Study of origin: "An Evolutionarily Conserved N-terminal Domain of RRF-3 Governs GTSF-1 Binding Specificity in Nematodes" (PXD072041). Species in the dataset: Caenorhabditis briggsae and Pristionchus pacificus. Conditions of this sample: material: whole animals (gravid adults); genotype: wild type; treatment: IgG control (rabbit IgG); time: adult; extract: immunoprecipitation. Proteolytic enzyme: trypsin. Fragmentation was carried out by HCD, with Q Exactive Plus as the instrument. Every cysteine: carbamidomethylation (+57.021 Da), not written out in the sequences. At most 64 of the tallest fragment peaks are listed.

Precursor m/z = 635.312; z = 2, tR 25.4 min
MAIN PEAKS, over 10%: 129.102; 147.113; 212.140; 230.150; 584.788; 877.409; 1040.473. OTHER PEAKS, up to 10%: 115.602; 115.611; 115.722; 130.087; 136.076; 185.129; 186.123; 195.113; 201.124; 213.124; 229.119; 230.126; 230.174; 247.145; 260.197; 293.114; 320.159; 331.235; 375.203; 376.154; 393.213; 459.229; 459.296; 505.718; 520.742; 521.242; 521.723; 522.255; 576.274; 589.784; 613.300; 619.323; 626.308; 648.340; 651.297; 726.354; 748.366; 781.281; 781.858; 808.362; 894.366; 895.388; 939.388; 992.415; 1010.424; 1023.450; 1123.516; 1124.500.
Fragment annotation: 129.102 (y1-H2O); 130.087 (y1-NH3); 136.076 (Y immonium); 147.113 (y1); 185.129 (internal AI); 212.140 (b2-H2O); 213.124 (b2-NH3); 230.150 (b2); 260.197 (y2); 293.114 (internal YE); 331.235 (y3); 375.203 (b3-H2O); 393.213 (b3); 459.296 (y4); 505.718 (b8++); 520.742 (y8++); 521.242 (y8++ isotope); 522.255 (b4); 576.274 (y9-NH3++); 584.788 (y9++); 619.323 (y5); 626.308 (p-H2O++); 651.297 (b5); 748.366 (y6); 877.409 (y7); 939.388 (b7); 992.415 (b8-H2O); 1010.424 (b8); 1023.450 (y8-NH3); 1040.473 (y8); 1123.516 (b9)
Peptide matches: {"TKYEECQAIK": "firm, 99%"}
Modified residues: only the fixed ones; Molecular formula: C54H88N14O19S; Monoisotopic mass: 1268.6071 Da; Source protein: Uncharacterized protein (WBGene00098367, A0A2A6C6W1); Protein positions: 1349-1358; Protein's organism: Pristionchus pacificus